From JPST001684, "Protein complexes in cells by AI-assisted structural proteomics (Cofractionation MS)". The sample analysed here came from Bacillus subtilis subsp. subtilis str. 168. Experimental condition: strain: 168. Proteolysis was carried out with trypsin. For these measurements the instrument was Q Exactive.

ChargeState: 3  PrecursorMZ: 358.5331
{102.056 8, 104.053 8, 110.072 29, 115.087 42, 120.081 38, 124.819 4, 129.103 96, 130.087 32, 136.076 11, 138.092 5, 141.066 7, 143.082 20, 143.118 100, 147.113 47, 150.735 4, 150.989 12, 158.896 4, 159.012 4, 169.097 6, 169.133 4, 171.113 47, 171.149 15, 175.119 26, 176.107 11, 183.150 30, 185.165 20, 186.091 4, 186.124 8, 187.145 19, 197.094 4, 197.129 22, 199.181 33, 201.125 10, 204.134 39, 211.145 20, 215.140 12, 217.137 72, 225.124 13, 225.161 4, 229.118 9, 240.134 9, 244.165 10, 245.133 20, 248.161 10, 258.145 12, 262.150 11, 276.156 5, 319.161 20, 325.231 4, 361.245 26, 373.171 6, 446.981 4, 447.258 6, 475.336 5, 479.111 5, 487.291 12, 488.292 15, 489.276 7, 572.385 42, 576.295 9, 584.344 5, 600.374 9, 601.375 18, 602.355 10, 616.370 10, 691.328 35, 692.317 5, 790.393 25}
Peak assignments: 147.113 [y(1) +K], 204.134 [y(2) +G], 319.161 [y(3) +D], 447.258 [y(4) +K], 576.295 [y(5) +E], 691.328 [y(6) +D], 790.393 [y(7) +V], 171.113 [b(2) +LG], 129.103 [y(1)-H2O], 130.087 [y(1)-NH3], 186.124 [y(2)-H2O], 143.118 [a(2)], 373.171 [internal DEK], 102.056 [imm(E)]
Sequences that fit:
  LGLVDEKDGK, 0.99
Elemental formula: C46H80N12O17 | Precursor mass error: +1.0 ppm | Share of listed intensity explained: 38% | Bonds covered: 8 of 9 | Taxon: Bacillus subtilis | Residues whose order the peaks leave open: L1-G2